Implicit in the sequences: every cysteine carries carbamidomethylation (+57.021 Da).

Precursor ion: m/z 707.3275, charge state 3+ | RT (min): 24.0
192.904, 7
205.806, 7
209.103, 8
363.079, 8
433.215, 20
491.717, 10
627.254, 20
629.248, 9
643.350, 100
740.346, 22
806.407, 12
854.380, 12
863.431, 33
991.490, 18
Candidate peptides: {"HAAEM[Oxidation]AINQM[Oxidation]QGYPIGNSR": "99%"}
Modified residues: oxidation on M5 and oxidation on M10
Elemental formula: C87H138N28O30S2
Calculated mass: 2118.9575 Da
Cleavages seen: 10 of 18
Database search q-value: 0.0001
Protein: RRM domain-containing protein (ASPBRDRAFT_137633, A0A1L9U4K3)
Location: 334-352
Residues the ladder does not order: H1-A2, A3-A6, P14-I15, G16-R19
Peak assignments: 209.103 -> b2, 433.215 -> y4, 491.717 -> b9++, 627.254 -> b6, 643.350 -> y6, 740.346 -> b7, 806.407 -> y7, 854.380 -> b8, 863.431 -> y8, 991.490 -> y9

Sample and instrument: The sample analysed here came from Aspergillus brasiliensis CBS 101740. Sample conditions: strain: CBS 101740; material: conidia; treatment: pulsed light; dose: 1.24 J/cm2. Digest: trypsin. The experiment used Q Exactive HF as its mass spectrometer.